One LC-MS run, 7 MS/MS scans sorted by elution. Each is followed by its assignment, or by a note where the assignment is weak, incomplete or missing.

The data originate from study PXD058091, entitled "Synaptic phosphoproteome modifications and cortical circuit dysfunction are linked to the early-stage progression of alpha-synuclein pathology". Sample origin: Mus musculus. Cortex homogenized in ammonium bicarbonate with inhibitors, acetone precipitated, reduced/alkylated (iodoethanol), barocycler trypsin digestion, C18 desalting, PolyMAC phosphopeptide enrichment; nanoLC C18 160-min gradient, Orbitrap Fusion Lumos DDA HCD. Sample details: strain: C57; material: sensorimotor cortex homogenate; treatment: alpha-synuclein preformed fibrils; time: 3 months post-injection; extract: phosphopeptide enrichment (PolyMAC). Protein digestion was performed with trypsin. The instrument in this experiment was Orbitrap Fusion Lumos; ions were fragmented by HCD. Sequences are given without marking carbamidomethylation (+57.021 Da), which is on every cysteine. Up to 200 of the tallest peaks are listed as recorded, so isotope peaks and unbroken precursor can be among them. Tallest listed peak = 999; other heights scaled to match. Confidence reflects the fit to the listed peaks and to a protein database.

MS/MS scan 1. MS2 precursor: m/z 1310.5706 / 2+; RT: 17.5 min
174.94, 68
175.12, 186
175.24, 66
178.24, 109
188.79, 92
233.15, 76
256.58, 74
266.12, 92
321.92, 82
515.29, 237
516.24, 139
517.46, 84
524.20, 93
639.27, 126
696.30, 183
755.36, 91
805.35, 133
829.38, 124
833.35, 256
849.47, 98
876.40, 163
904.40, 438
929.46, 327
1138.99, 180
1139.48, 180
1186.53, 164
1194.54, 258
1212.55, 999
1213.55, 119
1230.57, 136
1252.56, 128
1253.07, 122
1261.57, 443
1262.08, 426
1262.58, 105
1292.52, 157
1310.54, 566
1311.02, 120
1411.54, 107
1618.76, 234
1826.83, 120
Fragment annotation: 515.29: y5 | 266.12: b2 | 696.30: b6 | 833.35: b7 | 904.40: b8 | 1186.53: b11 | 1138.99: b22-H3PO4^2 | 876.40: a8
Assignment: HQEETAHAPGQPLHCSTGS(+79.97)PGDVK (60%); else HQEETAHAPGQPLHCS(+79.97)TGSPGDVK (15%); else HQEETAHAPGQPLHCST(+79.97)GSPGDVK (10%)

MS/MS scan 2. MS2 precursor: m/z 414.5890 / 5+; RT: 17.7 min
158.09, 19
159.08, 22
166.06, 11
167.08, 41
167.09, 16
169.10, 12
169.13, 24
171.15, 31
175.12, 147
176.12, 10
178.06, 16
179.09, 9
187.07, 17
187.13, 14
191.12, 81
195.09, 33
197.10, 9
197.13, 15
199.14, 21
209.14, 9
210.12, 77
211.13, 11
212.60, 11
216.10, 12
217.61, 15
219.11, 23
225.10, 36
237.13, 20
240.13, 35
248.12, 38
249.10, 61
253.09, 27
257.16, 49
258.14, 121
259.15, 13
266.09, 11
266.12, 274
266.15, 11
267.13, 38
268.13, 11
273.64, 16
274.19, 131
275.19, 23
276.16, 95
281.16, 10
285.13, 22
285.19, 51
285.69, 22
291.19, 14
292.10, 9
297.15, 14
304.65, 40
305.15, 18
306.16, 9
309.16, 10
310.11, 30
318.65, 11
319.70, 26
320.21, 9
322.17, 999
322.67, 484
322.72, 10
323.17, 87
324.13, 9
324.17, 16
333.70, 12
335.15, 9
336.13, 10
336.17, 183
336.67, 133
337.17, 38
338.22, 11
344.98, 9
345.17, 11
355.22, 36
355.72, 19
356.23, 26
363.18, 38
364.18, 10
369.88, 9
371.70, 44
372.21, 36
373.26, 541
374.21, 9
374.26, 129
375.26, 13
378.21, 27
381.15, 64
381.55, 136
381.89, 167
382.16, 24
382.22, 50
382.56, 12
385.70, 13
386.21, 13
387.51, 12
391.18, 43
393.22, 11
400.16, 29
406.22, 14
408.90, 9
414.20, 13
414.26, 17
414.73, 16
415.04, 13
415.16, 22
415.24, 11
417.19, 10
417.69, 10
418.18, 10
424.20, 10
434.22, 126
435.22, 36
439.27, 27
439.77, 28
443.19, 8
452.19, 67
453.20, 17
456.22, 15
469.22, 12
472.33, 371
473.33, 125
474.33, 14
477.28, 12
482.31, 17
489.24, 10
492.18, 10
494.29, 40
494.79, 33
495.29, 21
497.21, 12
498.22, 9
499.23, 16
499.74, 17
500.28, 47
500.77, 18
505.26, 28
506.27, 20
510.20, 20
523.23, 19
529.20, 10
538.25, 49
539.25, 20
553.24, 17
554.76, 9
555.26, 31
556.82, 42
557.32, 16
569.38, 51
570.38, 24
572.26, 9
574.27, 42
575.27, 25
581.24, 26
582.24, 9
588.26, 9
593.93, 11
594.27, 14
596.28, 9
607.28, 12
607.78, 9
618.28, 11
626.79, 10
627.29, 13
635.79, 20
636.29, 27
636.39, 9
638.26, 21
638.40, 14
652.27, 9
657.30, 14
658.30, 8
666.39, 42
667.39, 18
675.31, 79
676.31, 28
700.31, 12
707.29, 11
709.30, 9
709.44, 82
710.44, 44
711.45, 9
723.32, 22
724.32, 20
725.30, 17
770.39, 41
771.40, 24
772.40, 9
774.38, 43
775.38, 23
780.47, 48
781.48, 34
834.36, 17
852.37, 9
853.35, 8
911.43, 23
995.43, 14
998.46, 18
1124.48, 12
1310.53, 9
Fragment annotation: 276.16: y2 | 391.18: y3 | 538.25: y4 | 675.31: y5 | 774.38: y6 | 911.43: y7 | 456.22: y7^2 | 998.46: y8 | 499.74: y8^2 | 607.28: y10^2 | 635.79: y11^2 | 424.20: y11^3 | 700.31: y12^2 | 593.93: y16^3 | 219.11: b2 | 258.14: y2-H2O | 657.30: y5-H2O | 554.76: y9-H2O^2 | 555.26: y9-NH3^2 | 626.79: y11-H2O^2 | 191.12: a2 | 259.15: y2-H2O 13C | 539.25: y4 13C | 607.78: y10^2 13C | 627.29: y11-H2O^2 13C | 636.29: y11^2 13C | 658.30: y5-H2O 13C | 676.31: y5 13C | 775.38: y6 13C
Assignment: FAAGHDAEGSQSHVHFDEK (90%)

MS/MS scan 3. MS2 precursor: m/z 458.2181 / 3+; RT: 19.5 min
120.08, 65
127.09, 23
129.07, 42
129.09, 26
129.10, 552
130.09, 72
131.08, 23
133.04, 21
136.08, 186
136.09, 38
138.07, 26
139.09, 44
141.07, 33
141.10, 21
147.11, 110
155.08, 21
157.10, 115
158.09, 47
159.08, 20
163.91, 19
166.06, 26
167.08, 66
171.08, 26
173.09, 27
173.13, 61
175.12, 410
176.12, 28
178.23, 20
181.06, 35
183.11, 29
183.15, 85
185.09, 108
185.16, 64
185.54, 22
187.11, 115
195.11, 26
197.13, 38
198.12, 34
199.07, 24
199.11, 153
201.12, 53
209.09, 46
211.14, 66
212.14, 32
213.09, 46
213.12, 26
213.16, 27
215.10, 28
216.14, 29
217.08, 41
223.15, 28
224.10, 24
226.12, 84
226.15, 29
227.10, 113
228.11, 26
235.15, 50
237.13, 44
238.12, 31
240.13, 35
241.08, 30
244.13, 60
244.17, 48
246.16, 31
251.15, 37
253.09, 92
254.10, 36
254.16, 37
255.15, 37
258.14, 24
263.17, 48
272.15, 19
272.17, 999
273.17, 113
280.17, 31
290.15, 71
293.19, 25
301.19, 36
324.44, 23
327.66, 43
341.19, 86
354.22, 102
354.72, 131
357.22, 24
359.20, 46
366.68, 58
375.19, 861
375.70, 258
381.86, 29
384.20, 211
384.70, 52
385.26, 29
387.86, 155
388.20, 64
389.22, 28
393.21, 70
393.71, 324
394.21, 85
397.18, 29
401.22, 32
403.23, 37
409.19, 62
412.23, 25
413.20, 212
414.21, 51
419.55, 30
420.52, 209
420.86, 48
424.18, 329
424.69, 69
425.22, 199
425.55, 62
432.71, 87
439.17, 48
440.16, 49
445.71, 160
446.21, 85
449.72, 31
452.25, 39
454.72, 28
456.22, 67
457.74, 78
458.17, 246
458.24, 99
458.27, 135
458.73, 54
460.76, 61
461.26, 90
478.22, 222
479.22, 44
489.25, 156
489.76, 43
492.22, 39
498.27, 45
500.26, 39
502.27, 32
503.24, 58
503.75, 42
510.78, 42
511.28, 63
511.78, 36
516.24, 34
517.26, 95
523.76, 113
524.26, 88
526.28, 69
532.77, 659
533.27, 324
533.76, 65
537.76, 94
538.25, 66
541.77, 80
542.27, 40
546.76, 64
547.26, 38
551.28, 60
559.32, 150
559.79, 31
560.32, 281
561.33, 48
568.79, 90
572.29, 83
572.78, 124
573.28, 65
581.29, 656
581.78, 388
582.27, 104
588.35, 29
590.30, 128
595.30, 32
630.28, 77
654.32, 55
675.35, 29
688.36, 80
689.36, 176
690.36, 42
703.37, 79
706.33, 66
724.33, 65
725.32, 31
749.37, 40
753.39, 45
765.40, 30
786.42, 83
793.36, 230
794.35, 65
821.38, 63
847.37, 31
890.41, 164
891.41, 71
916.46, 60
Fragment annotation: 175.12: y1 | 272.17: y2 | 439.17: y3 | 847.37: y6 | 424.18: y6^2 | 538.25: y8^2 | 630.28: y10^2 | 420.52: y10^3 | 211.14: b2 | 526.28: b5 | 158.09: y1-NH3 | 254.16: y2-H2O | 255.15: y2-NH3 | 341.19: y3-H3PO4 | 456.22: y4-H3PO4 | 749.37: y6-H3PO4 | 375.19: y6-H3PO4^2 | 432.71: y7-H3PO4^2 | 489.25: y8-H3PO4^2 | 532.77: y9-H3PO4^2 | 581.29: y10-H3PO4^2 | 280.17: b3-H2O | 401.22: b7-H2O^2 | 916.46: b8-H2O | 183.15: a2 | 409.19: internal DHR | 413.20: internal PSLD | 176.12: y1 13C | 273.17: y2 13C | 375.70: y6-H3PO4^2 13C | 414.21: internal PSLD 13C | 424.69: y6^2 13C | 489.76: y8-H3PO4^2 13C | 533.27: y9-H3PO4^2 13C | 533.76: y9-H3PO4^2 13C2
Assignment: LPSLDHRDS(+79.97)PR (99%)

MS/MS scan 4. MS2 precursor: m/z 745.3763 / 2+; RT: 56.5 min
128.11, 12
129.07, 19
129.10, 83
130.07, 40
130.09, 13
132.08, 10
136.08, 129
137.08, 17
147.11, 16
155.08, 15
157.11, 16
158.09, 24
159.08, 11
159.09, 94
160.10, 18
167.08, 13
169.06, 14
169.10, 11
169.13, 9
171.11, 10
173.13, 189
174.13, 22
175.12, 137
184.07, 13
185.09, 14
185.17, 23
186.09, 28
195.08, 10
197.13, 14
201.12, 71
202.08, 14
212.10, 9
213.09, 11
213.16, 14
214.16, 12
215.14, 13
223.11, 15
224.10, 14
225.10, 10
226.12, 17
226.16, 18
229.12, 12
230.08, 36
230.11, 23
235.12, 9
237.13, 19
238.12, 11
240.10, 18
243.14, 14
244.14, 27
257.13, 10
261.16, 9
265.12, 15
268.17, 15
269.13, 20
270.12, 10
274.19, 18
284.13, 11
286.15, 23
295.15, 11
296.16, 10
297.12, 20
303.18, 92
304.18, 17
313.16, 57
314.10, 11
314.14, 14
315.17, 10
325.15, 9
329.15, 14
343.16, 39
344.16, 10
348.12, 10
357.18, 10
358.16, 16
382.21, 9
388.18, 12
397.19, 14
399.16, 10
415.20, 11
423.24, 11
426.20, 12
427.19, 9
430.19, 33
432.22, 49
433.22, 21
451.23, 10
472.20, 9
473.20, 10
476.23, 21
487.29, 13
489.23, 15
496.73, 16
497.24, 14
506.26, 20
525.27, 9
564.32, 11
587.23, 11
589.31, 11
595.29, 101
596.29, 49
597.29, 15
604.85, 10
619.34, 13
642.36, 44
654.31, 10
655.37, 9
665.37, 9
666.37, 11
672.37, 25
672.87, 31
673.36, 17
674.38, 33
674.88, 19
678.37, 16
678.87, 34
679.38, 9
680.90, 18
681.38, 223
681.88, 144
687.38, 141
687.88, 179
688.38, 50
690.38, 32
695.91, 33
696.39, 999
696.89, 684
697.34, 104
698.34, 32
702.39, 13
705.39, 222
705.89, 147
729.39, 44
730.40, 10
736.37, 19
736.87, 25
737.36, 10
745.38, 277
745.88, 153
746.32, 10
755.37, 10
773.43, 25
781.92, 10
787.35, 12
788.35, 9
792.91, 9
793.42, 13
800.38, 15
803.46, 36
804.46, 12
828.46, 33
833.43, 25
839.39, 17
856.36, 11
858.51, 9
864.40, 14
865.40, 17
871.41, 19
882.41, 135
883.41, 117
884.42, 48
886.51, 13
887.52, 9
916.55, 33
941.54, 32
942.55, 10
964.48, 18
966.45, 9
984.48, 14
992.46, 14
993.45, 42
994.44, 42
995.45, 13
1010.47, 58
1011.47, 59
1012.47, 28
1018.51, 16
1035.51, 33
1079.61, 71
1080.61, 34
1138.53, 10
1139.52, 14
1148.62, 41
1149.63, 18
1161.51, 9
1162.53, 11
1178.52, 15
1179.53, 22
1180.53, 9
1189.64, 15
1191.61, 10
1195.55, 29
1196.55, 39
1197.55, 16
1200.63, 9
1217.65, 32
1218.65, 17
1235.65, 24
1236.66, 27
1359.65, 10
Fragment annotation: 175.12: y1 | 506.26: y4 | 619.34: y5 | 690.38: y6 | 803.46: y7 | 916.55: y8 | 1079.61: y9 | 244.14: b2 | 800.38: b6 | 871.41: b7 | 984.48: b8 | 157.11: y1-H2O | 158.09: y1-NH3 | 286.15: y2-H2O | 388.18: y3-NH3 | 489.23: y4-NH3 | 672.37: y6-H2O | 673.36: y6-NH3 | 1148.62: y10-H3PO4 | 1235.65: y11-H3PO4 | 313.16: b3-H3PO4 | 476.23: b4-H3PO4 | 589.31: b5-H3PO4 | 702.39: b6-H3PO4 | 773.43: b7-H3PO4 | 886.51: b8-H3PO4 | 1217.65: b11-H3PO4 | 696.39: p-H3PO4^2 | 736.37: p-H2O^2 | 736.87: p-NH3^2 | 745.38: p^2 | 136.08: immonium Y | 137.08: immonium Y 13C | 696.89: p-H3PO4^2 13C | 737.36: p-NH3^2 13C | 745.88: p^2 13C | 804.46: y7 13C | 887.52: b8-H3PO4 13C | 1080.61: y9 13C | 1149.63: y10-H3PO4 13C | 1218.65: b11-H3PO4 13C | 1236.66: y11-H3PO4 13C
Assignment: RSS(+79.97)YLLAITTER (95%)
Further peaks fit a co-eluting peptide: TVNDLEDSYGQQWTYEQR (3+), giving 201.12: b2 | 303.18: y2 | 430.19: b4 | 432.22: y3 | 595.29: y4 | 787.35: b7 | 882.41: y6 | 1010.47: y7 | 1138.53: y8 | 1195.55: y9

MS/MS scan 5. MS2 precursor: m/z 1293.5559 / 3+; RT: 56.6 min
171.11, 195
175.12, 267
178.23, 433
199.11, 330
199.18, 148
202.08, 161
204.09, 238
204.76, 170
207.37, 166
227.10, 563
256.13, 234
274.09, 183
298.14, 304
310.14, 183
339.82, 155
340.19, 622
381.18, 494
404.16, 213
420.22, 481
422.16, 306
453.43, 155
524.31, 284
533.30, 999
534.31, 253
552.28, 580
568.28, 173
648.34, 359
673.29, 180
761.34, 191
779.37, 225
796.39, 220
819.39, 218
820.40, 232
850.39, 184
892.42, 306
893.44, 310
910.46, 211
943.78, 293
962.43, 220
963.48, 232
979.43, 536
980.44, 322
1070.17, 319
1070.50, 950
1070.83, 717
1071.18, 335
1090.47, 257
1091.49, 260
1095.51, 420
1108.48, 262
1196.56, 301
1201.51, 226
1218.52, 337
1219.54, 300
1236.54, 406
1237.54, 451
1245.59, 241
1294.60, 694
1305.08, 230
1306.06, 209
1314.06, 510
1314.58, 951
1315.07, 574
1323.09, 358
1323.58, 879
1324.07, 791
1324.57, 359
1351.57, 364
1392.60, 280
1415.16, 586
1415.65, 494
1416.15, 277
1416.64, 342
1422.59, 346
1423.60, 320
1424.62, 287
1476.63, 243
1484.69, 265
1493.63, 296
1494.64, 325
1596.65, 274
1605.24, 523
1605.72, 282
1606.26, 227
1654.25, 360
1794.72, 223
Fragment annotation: 175.12: y1 | 420.22: y4 | 533.30: y5 | 648.34: y6 | 892.42: y8 | 979.43: y9 | 1108.48: y10 | 1236.54: y11 | 1351.57: y12 | 1422.59: y13 | 1493.63: y14 | 1323.09: y25^2 | 202.08: b2 | 796.39: b8 | 1090.47: y10-H2O | 1218.52: y11-H2O | 1476.63: y14-NH3 | 1314.06: y25-H2O^2 | 779.37: b8-NH3 | 963.48: b10-NH3 | 1314.58: b13-NH3 | 256.13: internal GPT | 310.14: internal PPD | 340.19: internal PEL | 524.31: internal PELLA | 552.28: internal PPDNK | 534.31: y5 13C | 980.44: y9 13C | 1237.54: y11 13C | 1423.60: y13 13C | 1424.62: y13 13C2 | 1494.64: y14 13C
Assignment: SNGPTPELLASS(+79.97)PPDNKSPDEATAADQESEDDLSASR (55%); else SNGPTPELLASSPPDNKS(+79.97)PDEATAADQESEDDLSASR (20%); else SNGPTPELLAS(+79.97)SPPDNKSPDEATAADQESEDDLSASR (10%); else anything else (15%)

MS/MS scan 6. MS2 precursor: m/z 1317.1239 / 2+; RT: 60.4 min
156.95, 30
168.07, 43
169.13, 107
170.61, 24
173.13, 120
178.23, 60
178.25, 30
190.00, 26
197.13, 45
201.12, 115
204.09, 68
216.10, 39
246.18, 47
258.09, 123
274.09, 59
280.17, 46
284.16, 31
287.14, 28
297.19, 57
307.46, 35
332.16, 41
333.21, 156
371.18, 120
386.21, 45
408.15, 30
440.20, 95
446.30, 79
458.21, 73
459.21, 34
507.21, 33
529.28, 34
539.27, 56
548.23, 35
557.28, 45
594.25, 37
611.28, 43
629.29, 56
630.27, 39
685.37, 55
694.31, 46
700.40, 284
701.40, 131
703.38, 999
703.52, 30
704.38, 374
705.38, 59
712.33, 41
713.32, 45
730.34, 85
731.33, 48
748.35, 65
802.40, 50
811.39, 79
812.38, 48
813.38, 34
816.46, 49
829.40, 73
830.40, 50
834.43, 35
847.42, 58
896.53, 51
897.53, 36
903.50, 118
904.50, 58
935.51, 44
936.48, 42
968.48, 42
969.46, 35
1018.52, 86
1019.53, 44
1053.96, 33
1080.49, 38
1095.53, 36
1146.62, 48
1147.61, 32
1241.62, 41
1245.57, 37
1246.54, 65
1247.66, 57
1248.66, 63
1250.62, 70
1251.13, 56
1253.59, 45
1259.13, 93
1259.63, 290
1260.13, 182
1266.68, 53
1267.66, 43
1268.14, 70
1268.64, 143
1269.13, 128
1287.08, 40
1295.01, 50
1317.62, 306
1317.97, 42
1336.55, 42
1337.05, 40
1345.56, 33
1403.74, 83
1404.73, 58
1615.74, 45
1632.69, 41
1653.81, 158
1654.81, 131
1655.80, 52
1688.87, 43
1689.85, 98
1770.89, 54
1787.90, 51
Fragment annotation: 246.18: y2 | 333.21: y3 | 446.30: y4 | 703.38: y6 | 816.46: y7 | 903.50: y8 | 1018.52: y9 | 1146.62: y10 | 1247.66: y11 | 1403.74: y13 | 201.12: b2 | 748.35: b8 | 847.42: b9 | 1615.74: b16 | 685.37: y6-H2O | 1688.87: y16-H3PO4 | 1787.90: y17-H3PO4 | 629.29: b7-H2O | 630.27: b7-NH3 | 730.34: b8-H2O | 829.40: b9-H2O | 173.13: a2 | 1268.14: p-H3PO4^2 | 371.18: internal IPC | 458.21: internal SIPC | 557.28: internal PCLSV | 459.21: internal SIPC 13C | 704.38: y6 13C | 705.38: y6 13C2 | 830.40: b9-H2O 13C | 904.50: y8 13C | 1019.53: y9 13C | 1248.66: y11 13C | 1268.64: p-H3PO4^2 13C | 1269.13: p-H3PO4^2 13C2
Assignment: SLSGSTNTVS(+79.97)SEGVTKDSIPCLSVK (50%); else SLSGSTNTVSS(+79.97)EGVTKDSIPCLSVK (45%)

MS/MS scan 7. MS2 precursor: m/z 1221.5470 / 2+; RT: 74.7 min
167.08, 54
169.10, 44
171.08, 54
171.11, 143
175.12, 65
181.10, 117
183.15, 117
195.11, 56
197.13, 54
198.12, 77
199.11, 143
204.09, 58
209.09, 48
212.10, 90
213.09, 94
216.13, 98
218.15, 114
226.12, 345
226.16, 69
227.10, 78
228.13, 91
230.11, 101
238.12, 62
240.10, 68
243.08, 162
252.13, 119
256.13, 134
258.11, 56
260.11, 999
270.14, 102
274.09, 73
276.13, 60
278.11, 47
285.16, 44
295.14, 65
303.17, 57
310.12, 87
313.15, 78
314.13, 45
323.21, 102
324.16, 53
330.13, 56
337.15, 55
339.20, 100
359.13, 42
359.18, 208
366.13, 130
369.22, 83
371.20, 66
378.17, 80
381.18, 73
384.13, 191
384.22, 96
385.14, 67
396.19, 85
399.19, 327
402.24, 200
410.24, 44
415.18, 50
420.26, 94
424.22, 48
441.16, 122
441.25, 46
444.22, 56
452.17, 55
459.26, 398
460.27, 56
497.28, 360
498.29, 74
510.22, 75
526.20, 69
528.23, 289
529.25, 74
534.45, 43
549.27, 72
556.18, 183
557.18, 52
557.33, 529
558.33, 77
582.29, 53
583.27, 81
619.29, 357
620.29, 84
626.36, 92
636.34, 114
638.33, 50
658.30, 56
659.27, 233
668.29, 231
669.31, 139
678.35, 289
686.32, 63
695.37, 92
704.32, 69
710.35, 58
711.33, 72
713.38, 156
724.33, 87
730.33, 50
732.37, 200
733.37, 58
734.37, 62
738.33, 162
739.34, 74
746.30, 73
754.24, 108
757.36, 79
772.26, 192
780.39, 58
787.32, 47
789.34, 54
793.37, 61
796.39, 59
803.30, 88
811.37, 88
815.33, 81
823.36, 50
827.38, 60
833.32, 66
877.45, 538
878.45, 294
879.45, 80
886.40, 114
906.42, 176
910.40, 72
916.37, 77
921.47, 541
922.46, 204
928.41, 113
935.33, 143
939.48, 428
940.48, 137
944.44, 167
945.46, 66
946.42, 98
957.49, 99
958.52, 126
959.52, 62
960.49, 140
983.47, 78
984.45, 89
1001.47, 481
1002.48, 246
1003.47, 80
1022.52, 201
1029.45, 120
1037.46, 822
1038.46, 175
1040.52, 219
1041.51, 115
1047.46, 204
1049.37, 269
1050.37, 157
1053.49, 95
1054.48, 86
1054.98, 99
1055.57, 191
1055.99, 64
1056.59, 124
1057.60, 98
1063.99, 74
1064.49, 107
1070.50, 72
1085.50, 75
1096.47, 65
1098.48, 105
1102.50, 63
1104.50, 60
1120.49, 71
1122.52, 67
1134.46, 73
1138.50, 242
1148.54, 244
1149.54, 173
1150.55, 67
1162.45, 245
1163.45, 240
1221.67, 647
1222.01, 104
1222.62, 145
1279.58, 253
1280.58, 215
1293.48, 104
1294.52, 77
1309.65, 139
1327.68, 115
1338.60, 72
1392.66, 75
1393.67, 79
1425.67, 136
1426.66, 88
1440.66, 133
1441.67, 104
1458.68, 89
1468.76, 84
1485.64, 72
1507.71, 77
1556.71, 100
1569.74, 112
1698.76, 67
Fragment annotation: 218.15: y2 | 557.33: y5 | 724.33: y6 | 811.37: y7 | 1037.46: y9 | 1138.50: y10 | 1338.60: y12 | 1425.67: y13 | 1556.71: y14 | 260.11: b2 | 359.18: b3 | 757.36: b7 | 886.40: b8 | 626.36: y6-H3PO4 | 713.38: y7-H3PO4 | 939.48: y9-H3PO4 | 1040.52: y10-H3PO4 | 1120.49: y10-H2O | 1327.68: y13-H3PO4 | 704.32: y13-H2O^2 | 243.08: b2-NH3 | 252.13: internal PTA-H2O | 270.14: internal PTA | 314.13: internal PES | 330.13: internal AEE | 399.19: internal PTAE | 415.18: internal TPES | 528.23: internal PTAEE | 659.27: internal PTAEEM | 558.33: y5 13C | 940.48: y9-H3PO4 13C | 1038.46: y9 13C | 1041.51: y10-H3PO4 13C | 1426.66: y13 13C
Assignment: MQVPTAEEMSSLTPESS(+79.97)PELAK (98%)
Further peaks fit a co-eluting peptide: DMHGDSEYNIMFGPDICGPGTK (2+), giving 384.13: b3 | 402.24: y4 | 441.16: b4 | 459.26: y5 | 556.18: b5 | 619.29: y6 | 732.37: y7 | 772.26: b7 | 935.33: b8 | 1001.47: y10 | 1049.37: b9 | 1148.54: y11 | 1162.45: b10 | 1279.58: y12 | 1392.66: y13